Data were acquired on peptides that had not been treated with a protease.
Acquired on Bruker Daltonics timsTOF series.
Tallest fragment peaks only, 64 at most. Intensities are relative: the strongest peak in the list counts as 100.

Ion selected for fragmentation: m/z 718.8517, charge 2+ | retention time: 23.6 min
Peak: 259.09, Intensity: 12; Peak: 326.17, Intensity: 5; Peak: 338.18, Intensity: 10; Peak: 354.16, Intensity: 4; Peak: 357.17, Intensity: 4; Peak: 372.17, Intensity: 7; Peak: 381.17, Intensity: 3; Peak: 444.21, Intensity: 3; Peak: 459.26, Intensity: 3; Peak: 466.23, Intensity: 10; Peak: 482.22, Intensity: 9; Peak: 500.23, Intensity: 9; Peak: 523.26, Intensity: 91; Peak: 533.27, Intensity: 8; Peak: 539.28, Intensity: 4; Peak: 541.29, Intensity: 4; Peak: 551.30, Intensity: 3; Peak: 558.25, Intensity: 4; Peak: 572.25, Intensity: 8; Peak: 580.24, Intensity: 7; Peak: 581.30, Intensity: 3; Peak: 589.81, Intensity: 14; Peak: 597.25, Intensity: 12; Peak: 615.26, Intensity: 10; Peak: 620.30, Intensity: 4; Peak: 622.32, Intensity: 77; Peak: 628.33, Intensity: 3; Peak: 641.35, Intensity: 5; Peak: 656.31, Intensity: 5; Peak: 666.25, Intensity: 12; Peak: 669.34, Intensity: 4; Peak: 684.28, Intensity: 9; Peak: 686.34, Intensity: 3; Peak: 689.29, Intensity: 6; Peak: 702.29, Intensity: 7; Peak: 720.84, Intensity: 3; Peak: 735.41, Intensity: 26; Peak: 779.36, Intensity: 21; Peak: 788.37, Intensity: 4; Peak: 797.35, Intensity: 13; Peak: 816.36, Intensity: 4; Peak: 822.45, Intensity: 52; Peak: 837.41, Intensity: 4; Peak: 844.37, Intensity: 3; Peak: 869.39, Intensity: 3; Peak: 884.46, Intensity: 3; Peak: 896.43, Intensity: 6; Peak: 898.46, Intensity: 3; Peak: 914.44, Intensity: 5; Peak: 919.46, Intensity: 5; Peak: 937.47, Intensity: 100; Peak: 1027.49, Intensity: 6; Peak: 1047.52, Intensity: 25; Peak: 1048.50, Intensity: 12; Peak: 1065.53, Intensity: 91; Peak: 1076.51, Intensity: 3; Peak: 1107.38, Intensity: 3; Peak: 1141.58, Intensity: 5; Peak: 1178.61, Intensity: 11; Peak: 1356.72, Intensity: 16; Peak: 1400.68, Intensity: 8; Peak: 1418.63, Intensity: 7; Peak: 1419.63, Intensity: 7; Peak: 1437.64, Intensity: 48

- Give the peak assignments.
  338.18: y2, 466.23: y3, 523.26: y4, 622.32: y5, 735.41: y6, 822.45: y7, 937.47: y8, 1065.53: y9, 533.27: y9++, 1178.61: y10, 589.81: y10++, 259.09: b2, 372.17: b3, 500.23: b4, 615.26: b5, 702.29: b6, 914.44: b8, 919.46: y8-H2O, 1047.52: y9-H2O, 1048.50: y9-NH3, 581.30: y10-NH3++, 354.16: b3-H2O, 482.22: b4-H2O, 597.25: b5-H2O, 684.28: b6-H2O, 797.35: b7-H2O, 896.43: b8-H2O, 357.17: internal-IQD, 444.21: internal-IQDS

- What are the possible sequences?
  1. EEIQDSLVGQRY, 99%

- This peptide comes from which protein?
  Serine/threonine-protein kinase MARK2 (MARK2, Q7KZI7), residues 340 to 351.

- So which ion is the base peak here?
  That's y8 at m/z 937.47, in other words the last 8 residues (DSLVGQRY), charge 1+.

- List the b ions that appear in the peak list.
  b2, b3, b4, b5, b6 and b8.